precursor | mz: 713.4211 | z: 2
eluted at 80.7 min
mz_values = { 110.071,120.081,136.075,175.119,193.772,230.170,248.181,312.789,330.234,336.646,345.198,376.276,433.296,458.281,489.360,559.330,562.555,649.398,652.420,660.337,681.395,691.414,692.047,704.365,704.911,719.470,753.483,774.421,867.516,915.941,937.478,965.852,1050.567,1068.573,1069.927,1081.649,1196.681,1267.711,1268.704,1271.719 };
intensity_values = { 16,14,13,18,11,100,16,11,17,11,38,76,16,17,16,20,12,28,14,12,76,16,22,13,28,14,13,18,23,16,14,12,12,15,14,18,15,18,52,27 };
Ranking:
1. (tmt)-DLTNTYLK(tmt) - 99%
Calculated monoisotopic mass: 1424.8281 Da
Precursor mass error: -0.3 ppm
Bond coverage: 6 of 7
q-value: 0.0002
Taxon: Felis catus
Assigned peaks: 376.28: y1, 489.36: y2, 652.42: y3, 867.52: y5, 1081.65: y7, 345.20: b1, 458.28: b2, 559.33: b3, 774.42: b5, 937.48: b6, 1050.57: b7, 704.91: precursor-NH3^2+, 136.08: immonium Y, 230.17: tag ion

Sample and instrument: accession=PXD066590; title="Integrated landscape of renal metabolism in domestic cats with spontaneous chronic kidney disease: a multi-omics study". The sample material stems from Felis catus. The sample: material: kidney cortex. Enzyme used for proteolysis: trypsin. Tandem mass spectra were obtained on Orbitrap Fusion Lumos.